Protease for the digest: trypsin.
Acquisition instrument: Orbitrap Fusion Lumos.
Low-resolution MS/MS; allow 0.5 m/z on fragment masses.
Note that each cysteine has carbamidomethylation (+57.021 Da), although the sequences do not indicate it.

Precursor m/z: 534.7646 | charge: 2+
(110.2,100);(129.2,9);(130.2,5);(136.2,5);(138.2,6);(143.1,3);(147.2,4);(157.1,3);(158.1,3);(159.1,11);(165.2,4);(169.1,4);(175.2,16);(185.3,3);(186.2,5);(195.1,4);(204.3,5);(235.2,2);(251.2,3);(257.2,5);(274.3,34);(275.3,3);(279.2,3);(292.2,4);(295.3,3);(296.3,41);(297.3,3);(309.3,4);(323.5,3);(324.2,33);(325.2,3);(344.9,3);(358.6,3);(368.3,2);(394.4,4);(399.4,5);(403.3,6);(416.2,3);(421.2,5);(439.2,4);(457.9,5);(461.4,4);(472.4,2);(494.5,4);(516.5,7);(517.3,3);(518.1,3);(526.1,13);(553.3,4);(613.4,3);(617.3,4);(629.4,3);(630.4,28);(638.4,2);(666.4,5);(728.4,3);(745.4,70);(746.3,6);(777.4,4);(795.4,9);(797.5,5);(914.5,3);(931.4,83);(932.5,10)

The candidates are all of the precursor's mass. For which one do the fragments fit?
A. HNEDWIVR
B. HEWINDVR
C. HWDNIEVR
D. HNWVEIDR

Candidate C. The b and y ions that match come to 5 for A, 4 for B, 12 for C and 4 for D.

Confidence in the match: 99%
Marked peaks:
175.2: y1
274.3: y2
403.3: y3
630.4: y5
745.4: y6
931.4: y7
324.2: b2
439.2: b3
553.3: b4
666.4: b5
795.4: b6
157.1: y1-H2O
257.2: y2-NH3
613.4: y5-NH3
728.4: y6-NH3
914.5: y7-NH3
421.2: b3-H2O
777.4: b6-H2O
296.3: a2
526.1: precursor-H2O 2+
159.1: immonium W
746.3: y6 isotope
932.5: y7 isotope